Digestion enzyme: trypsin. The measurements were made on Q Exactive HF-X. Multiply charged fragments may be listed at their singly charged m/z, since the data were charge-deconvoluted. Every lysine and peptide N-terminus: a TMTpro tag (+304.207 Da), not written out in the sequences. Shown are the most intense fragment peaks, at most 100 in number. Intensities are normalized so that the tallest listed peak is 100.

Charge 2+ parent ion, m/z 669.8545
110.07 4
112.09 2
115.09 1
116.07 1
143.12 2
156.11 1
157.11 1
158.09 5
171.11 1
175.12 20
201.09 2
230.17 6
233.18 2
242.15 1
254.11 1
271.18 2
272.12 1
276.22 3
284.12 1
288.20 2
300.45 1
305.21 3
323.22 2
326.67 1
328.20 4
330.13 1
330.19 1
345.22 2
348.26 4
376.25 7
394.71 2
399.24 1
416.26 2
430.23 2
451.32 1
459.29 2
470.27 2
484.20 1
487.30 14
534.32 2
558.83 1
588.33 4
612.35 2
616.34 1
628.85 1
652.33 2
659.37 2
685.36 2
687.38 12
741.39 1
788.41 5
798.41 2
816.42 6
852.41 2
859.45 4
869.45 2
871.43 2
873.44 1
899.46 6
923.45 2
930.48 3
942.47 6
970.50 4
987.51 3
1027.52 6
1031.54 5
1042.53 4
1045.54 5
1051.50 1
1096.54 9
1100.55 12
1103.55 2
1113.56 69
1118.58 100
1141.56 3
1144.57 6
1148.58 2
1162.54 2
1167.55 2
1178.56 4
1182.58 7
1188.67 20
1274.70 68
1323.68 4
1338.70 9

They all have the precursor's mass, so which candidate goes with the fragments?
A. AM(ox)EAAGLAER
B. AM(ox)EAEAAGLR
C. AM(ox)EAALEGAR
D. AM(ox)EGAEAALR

AM(ox)EAEAAGLR, labeled B.

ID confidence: confident, 99%
Annotated peaks: immonium R-17 at 112.09, y1-18 at 157.11, y1-17 at 158.09, y1 at 175.12, y2-17 at 271.18, y2 at 288.20, cleaved tag at 305.21, y3-17 at 328.20, y3 at 345.22, a1 at 348.26, b1 at 376.25, y4-17 at 399.24, y4 at 416.26, b2-64 at 459.29, y5-17 at 470.27, y5 at 487.30, b3-64 at 588.33, y6 at 616.34, b3 at 652.33, b4-64 at 659.37, y7 at 687.38, b5-64 at 788.41, y8-18 at 798.41, y8 at 816.42, b5 at 852.41, b6-64 at 859.45, y9-64 at 899.46, b6 at 923.45, b7-64 at 930.48, b8-64 at 987.51, b8 at 1051.50, p at 1338.70